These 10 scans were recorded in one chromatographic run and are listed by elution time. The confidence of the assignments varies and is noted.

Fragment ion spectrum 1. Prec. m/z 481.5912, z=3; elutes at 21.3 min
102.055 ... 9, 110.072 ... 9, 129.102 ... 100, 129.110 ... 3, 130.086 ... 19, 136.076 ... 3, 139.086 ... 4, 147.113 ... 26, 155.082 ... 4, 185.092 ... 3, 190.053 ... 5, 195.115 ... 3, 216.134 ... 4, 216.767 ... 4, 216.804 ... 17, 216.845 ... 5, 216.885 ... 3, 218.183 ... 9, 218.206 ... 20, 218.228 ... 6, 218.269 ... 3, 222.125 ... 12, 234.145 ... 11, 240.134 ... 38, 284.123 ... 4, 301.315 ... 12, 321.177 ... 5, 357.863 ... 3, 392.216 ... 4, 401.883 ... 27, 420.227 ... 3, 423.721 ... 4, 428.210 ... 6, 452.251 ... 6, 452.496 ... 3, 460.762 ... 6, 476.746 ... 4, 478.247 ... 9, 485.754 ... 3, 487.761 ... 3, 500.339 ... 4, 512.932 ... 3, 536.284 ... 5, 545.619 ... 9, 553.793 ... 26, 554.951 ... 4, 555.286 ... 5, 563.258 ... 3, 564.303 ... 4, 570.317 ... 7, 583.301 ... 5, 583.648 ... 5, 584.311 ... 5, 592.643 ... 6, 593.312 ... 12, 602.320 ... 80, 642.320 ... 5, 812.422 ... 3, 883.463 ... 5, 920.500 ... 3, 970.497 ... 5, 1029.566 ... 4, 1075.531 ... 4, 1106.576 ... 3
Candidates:
1. (-17.03)-QKPGETSRALASSK	99%
Monoisotopic mass: 1441.7525 Da
Bond coverage: 7 of 13
Organism: Mus musculus
Neutral mass: 1441.752 Da
Annotation: 102.055 is E immonium, 129.102 is y1-H2O+, 130.086 is y1-NH3+, 147.113 is y1+, 216.134 is y2-H2O+, 222.125 is b2-H2O+, 234.145 is y2+, 240.134 is b2+, 284.123 is internal-PGE, 321.177 is y3+, 392.216 is y4+, 401.883 is y12+++, 452.251 is y9-NH3++, 460.762 is y9++, 553.793 is y11++, 593.312 is y12-H2O++, 602.320 is y12++, 1106.576 is y11+

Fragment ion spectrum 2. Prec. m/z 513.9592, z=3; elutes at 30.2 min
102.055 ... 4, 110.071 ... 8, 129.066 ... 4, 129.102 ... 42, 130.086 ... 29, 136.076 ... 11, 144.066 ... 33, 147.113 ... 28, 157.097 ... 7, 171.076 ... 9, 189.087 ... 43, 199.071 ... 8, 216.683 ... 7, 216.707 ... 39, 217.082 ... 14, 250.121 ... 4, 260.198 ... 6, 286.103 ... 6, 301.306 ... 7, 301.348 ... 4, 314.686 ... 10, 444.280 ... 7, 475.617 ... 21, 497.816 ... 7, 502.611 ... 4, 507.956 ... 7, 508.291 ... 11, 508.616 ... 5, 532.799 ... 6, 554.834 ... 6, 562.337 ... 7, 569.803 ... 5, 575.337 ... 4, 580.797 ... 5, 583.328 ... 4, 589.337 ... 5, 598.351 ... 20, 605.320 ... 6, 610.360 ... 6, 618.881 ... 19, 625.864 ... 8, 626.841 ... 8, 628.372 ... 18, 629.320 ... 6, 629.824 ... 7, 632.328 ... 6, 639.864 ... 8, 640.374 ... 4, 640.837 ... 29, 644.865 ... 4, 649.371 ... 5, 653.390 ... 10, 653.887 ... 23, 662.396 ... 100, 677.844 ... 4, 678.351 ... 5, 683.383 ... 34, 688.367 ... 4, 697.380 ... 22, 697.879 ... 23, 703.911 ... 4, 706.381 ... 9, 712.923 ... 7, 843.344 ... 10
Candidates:
1. DTSLETRRHLALK	99%
Monoisotopic mass: 1538.8529 Da
Bond coverage: 8 of 12
Organism: Mus musculus
Neutral mass: 1538.856 Da
Annotation: 102.055 is E immonium, 110.071 is H immonium, 129.102 is y1-H2O+, 130.086 is y1-NH3+, 147.113 is y1+, 189.087 is a2+, 199.071 is b2-H2O+, 217.082 is b2+, 260.198 is y2+, 286.103 is b3-H2O+, 475.617 is y12+++, 497.816 is y8++, 507.956 is prec-H2O+++, 508.291 is prec-H2O+++ 13C, 562.337 is y9++, 605.320 is b10++, 610.360 is y10-NH3++, 618.881 is y10++, 632.328 is b11-NH3++, 640.837 is b11++, 653.390 is y11-H2O++, 653.887 is y11-NH3++, 662.396 is y11++, 697.380 is b12++, 697.879 is b12++ 13C, 703.911 is y12-H2O++, 712.923 is y12++

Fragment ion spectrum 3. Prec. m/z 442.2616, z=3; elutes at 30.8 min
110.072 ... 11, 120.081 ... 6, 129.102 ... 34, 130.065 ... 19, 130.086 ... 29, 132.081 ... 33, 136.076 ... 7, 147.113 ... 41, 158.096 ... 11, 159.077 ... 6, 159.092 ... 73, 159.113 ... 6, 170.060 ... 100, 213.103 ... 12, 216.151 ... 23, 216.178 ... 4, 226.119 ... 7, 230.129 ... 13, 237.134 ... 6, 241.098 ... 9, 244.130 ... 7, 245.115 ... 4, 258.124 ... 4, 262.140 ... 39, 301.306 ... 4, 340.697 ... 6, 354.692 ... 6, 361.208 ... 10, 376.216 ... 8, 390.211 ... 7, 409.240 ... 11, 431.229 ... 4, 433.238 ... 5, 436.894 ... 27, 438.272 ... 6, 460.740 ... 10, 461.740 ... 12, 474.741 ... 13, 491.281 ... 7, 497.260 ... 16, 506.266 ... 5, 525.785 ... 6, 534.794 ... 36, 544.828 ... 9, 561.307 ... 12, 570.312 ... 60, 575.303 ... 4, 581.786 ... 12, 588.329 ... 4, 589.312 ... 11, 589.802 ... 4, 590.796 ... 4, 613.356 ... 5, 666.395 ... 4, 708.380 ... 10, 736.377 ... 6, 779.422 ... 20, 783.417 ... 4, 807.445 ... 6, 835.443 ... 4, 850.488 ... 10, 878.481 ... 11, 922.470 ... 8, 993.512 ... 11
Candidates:
1. VHSRGGLISASIK	90%
Monoisotopic mass: 1323.7623 Da
Bond coverage: 3 of 12
Organism: Mus musculus
Neutral mass: 1323.763 Da
Annotation: 110.072 is H immonium, 129.102 is y1-H2O+, 130.086 is y1-NH3+, 147.113 is y1+, 237.134 is b2+, 409.240 is y12+++, 544.828 is y11++, 613.356 is y12++

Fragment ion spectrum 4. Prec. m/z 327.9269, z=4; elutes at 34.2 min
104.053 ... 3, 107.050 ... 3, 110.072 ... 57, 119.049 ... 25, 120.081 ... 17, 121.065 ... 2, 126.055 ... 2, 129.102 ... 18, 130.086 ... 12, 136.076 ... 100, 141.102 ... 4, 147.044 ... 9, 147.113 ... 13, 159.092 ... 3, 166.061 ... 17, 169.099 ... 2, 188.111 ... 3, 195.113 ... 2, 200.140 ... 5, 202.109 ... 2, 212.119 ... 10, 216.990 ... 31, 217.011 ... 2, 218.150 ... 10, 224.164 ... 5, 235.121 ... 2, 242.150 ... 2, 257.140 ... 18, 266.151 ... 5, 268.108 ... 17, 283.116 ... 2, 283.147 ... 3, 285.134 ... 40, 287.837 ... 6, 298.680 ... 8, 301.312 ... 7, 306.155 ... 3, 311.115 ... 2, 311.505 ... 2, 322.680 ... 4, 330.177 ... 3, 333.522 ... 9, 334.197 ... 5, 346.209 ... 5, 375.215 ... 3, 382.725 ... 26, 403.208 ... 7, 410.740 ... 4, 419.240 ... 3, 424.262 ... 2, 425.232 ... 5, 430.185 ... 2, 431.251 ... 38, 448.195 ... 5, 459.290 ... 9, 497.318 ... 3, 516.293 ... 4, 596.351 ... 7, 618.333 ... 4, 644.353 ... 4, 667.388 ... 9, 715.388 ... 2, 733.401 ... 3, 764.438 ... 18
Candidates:
1. YFHPPAHLQAK	99%
Monoisotopic mass: 1307.6775 Da
Bond coverage: 9 of 10
Neutral mass: 1307.678 Da
Annotation: 110.072 is H immonium, 120.081 is F immonium, 129.102 is y1-H2O+, 130.086 is y1-NH3+, 136.076 is Y immonium, 141.102 is internal-PA-CO, 147.113 is y1+, 169.099 is internal-PA, 195.113 is internal-PP, 200.140 is y2-H2O+, 218.150 is y2+, 235.121 is internal-HP, 242.150 is internal-LQ, 257.140 is internal-FH-CO, 266.151 is internal-PPA, 283.147 is a2+, 285.134 is internal-FH, 287.837 is y8+++, 298.680 is y5++, 306.155 is internal-PAH, 333.522 is y9+++, 334.197 is y6++, 346.209 is y3+, 382.725 is y7++, 403.208 is internal-HPPA, 419.240 is internal-PAHL, 430.185 is b3-H2O+, 431.251 is y8++, 448.195 is b3+, 459.290 is y4+, 516.293 is internal-PPAHL, 596.351 is y5+, 618.333 is internal-PAHLQA, 644.353 is internal-PPAHLQ, 667.388 is y6+, 764.438 is y7+

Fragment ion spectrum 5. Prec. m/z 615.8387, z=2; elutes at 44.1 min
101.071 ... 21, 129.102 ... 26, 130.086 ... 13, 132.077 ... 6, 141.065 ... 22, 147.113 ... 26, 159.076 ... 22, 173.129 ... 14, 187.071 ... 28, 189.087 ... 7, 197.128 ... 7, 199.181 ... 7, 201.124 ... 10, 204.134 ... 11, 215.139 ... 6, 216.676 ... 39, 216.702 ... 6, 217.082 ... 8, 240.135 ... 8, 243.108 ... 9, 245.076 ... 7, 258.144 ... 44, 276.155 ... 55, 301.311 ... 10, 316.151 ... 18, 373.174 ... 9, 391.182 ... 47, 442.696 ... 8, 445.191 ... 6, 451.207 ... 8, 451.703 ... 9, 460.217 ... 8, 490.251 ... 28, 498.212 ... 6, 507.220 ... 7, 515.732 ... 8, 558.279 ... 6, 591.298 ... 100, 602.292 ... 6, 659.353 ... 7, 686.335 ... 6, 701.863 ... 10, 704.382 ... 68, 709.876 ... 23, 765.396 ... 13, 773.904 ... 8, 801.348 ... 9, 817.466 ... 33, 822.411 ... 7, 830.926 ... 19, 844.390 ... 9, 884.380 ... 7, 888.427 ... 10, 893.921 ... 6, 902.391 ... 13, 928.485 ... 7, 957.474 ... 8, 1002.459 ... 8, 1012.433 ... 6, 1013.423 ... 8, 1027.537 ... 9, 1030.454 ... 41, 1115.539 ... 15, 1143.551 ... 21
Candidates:
1. KEELADRLEK	50%
2. SEELAREIVGK	10%
The evidence is split between these peptides.
Neutral mass: 1229.663 Da
Annotation for the leading candidate: 129.102 is y1-H2O+, 130.086 is y1-NH3+, 147.113 is y1+, 240.135 is b2-H2O+, 258.144 is b2+, 276.155 is y2+, 686.335 is b6+

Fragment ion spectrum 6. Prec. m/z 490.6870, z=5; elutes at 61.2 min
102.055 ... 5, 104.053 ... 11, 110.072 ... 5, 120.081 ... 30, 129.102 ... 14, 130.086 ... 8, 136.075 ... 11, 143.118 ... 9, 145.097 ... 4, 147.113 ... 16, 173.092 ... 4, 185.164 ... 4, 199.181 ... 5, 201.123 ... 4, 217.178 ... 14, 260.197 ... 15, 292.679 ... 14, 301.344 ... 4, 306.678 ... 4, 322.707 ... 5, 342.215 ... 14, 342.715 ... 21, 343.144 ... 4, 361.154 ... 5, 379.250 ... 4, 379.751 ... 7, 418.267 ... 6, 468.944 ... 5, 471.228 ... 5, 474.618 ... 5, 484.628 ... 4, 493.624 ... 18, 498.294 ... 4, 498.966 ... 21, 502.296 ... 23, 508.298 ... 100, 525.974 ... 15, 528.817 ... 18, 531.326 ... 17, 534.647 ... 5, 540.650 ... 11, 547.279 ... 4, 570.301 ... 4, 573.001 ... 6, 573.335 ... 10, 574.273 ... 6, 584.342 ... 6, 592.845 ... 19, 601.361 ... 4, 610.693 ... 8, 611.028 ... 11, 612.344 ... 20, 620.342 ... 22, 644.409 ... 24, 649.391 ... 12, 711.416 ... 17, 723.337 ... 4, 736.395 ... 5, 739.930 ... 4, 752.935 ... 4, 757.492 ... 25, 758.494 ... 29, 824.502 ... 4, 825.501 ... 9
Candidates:
1. LRRAVSEVVRPASTPPIMASAIK	90%
Monoisotopic mass: 2448.3999 Da
Bond coverage: 9 of 22
Organism: Mus musculus
Neutral mass: 2448.399 Da
Annotation: 102.055 is E immonium, 104.053 is M immonium, 129.102 is y1-H2O+, 130.086 is y1-NH3+, 147.113 is y1+, 201.123 is y4-NH3++, 260.197 is y2+, 342.215 is b6++, 361.154 is internal-MASA, 418.267 is y4+, 474.618 is b13+++, 508.298 is b14+++, 540.650 is b15+++, 573.001 is b16+++, 573.335 is b16+++ 13C, 610.693 is b17+++, 611.028 is b17+++ 13C, 620.342 is y6+, 711.416 is b13++, 752.935 is b14-H2O++

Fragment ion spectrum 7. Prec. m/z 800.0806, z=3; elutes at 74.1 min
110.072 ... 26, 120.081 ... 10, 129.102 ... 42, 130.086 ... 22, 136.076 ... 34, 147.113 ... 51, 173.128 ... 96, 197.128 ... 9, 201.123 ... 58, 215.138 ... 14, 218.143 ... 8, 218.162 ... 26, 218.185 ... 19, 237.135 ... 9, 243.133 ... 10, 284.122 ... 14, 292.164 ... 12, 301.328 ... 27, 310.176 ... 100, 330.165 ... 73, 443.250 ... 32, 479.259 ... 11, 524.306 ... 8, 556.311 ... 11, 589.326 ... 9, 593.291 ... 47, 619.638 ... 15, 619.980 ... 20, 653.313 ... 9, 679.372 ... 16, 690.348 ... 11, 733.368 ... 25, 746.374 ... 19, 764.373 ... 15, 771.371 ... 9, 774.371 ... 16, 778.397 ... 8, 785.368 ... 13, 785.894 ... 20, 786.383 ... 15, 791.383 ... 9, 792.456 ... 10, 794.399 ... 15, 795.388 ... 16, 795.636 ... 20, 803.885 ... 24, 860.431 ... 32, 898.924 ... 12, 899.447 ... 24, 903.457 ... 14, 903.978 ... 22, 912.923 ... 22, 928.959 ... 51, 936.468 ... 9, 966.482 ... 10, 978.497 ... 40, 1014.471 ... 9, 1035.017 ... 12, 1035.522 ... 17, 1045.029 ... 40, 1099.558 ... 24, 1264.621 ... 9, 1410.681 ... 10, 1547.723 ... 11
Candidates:
1. TVEIVHIDIADRSQVEPADYK	99%
Monoisotopic mass: 2397.2176 Da
Bond coverage: 10 of 20
Organism: Mus musculus
Neutral mass: 2397.220 Da
Annotation: 110.072 is H immonium, 129.102 is y1-H2O+, 130.086 is y1-NH3+, 136.076 is Y immonium, 147.113 is y1+, 173.128 is a2+, 201.123 is b2+, 215.138 is internal-EI-CO, 237.135 is internal-VH, 243.133 is internal-EI, 284.122 is internal-PAD, 292.164 is y2-H2O+, 310.176 is y2+, 330.165 is b3+, 443.250 is b4+, 479.259 is internal-EIVH, 524.306 is b5-H2O+, 593.291 is y5+, 679.372 is b6+, 733.368 is y19+++, 746.374 is y13++, 792.456 is b7+, 794.399 is prec-NH3+++, 803.885 is y14++, 860.431 is y15++, 928.959 is y16++, 978.497 is y17++, 1045.029 is b19++, 1099.558 is y19++

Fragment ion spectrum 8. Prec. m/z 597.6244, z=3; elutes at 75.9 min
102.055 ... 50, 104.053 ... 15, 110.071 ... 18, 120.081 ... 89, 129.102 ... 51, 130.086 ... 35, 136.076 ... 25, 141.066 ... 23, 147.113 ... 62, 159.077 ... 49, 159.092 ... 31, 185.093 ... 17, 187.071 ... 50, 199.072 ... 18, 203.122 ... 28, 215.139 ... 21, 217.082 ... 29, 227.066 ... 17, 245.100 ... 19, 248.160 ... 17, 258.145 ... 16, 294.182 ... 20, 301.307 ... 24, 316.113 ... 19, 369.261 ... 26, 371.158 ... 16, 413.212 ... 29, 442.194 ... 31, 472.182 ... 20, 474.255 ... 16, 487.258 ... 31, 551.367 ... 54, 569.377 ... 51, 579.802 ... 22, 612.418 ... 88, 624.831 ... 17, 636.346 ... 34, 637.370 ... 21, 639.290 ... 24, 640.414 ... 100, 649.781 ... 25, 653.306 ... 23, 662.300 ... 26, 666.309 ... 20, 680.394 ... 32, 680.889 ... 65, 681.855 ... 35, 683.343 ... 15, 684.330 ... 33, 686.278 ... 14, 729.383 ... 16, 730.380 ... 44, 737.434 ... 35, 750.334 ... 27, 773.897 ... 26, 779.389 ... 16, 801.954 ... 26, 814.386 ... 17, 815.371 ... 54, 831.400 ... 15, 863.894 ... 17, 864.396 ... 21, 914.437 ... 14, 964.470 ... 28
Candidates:
1. EDSPNLREALENEFK	99%
Monoisotopic mass: 1789.8483 Da
Bond coverage: 9 of 14
Organism: Mus musculus
Neutral mass: 1789.851 Da
Annotation: 102.055 is a1+, 120.081 is F immonium, 129.102 is y1-H2O+, 130.086 is y1-NH3+, 147.113 is y1+, 217.082 is a2+, 227.066 is b2-H2O+, 294.182 is y2+, 487.258 is y12+++, 624.831 is y10++, 666.309 is y5+, 681.855 is y11++, 730.380 is y12++, 773.897 is y13++, 779.389 is y6+, 831.400 is y14++

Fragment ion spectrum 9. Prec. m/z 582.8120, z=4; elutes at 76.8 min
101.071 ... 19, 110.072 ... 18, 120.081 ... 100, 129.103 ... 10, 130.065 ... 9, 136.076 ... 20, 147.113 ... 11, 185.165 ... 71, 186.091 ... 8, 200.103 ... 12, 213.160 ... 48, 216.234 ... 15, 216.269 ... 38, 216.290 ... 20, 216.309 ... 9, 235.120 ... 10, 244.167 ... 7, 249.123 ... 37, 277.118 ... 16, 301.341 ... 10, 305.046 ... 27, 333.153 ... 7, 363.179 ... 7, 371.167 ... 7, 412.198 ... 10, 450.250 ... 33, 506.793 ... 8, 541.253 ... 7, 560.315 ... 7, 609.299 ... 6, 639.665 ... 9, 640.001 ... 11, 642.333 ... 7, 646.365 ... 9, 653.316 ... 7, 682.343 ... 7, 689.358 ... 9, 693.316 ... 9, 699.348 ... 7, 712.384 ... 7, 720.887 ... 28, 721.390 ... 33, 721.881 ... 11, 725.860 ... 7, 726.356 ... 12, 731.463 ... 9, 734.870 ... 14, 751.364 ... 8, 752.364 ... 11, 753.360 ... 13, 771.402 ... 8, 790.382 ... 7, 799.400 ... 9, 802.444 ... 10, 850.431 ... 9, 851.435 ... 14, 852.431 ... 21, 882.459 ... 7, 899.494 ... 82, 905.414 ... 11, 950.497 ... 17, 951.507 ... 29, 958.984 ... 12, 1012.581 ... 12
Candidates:
1. VLAQPHQMPWQLPLEQREK	99%
Monoisotopic mass: 2327.2209 Da
Bond coverage: 10 of 18
Organism: Mus musculus
Neutral mass: 2327.219 Da
Annotation: 101.071 is Q immonium, 110.072 is H immonium, 129.103 is y1-H2O+, 147.113 is y1+, 185.165 is a2+, 213.160 is b2+, 363.179 is internal-QPH, 412.198 is internal-PWQ, 450.250 is y7++, 506.793 is y8++, 560.315 is y4+, 639.665 is y15+++, 640.001 is y15+++ 13C, 646.365 is b6+, 689.358 is y5+, 712.384 is y11++, 802.444 is y6+, 882.459 is y7-NH3+, 899.494 is y7+, 1012.581 is y8+

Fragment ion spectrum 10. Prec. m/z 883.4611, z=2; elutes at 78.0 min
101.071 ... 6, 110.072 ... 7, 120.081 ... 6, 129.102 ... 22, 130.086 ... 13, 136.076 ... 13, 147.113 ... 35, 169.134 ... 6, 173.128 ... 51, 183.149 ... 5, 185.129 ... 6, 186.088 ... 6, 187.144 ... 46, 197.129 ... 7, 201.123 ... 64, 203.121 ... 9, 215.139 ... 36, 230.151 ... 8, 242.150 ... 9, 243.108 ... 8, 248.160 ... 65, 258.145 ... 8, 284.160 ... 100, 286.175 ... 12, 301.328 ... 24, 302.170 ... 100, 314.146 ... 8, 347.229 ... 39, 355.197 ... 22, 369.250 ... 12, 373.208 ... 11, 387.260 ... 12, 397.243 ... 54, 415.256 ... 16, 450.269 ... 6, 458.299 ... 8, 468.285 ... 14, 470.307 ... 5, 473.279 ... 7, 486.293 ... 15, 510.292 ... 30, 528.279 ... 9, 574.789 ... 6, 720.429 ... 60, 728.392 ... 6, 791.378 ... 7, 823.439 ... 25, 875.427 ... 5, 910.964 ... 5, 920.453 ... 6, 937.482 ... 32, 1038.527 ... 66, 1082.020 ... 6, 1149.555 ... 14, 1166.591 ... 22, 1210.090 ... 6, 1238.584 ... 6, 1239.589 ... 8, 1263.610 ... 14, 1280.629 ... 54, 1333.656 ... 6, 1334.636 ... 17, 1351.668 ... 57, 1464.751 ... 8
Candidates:
1. SITIANQTNCPLYVTK	99%
Monoisotopic mass: 1764.9080 Da
Bond coverage: 13 of 15
Organism: Mus musculus
Neutral mass: 1764.908 Da
Annotation: 101.071 is Q immonium, 129.102 is y1-H2O+, 130.086 is y1-NH3+, 136.076 is Y immonium, 147.113 is y1+, 173.128 is a2+, 185.129 is internal-IA, 186.088 is internal-AN, 187.144 is internal-IT-CO, 197.129 is internal-IT-H2O, 201.123 is b2+, 215.139 is internal-IT, 230.151 is y2-H2O+, 243.108 is internal-NQ, 248.160 is y2+, 284.160 is b3-H2O+, 286.175 is internal-TIA, 302.170 is b3+, 314.146 is internal-ANQ, 347.229 is y3+, 387.260 is a4+, 397.243 is b4-H2O+, 415.256 is b4+, 458.299 is a5+, 468.285 is b5-H2O+, 473.279 is internal-PLYV, 486.293 is b5+, 510.292 is y4+, 574.789 is y10-H2O++, 720.429 is y6+, 728.392 is b7+, 823.439 is y7+, 920.453 is y8-NH3+, 937.482 is y8+, 1038.527 is y9+, 1149.555 is y10-NH3+, 1166.591 is y10+, 1263.610 is y11-NH3+, 1280.629 is y11+, 1333.656 is y12-H2O+, 1334.636 is y12-NH3+, 1351.668 is y12+, 1464.751 is y13+

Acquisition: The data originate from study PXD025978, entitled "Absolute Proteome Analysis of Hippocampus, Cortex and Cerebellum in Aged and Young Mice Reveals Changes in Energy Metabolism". This one is from Mus musculus. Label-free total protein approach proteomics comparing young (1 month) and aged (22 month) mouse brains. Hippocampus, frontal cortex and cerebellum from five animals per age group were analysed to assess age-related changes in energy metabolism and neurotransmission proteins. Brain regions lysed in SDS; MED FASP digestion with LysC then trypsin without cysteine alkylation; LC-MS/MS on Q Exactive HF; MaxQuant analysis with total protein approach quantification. Experimental condition: strain: C57BL/10J; extract: SDS lysate, MED FASP LysC and trypsin digest. The peptides result from digestion with trypsin. Acquisition: HCD on Q Exactive HF.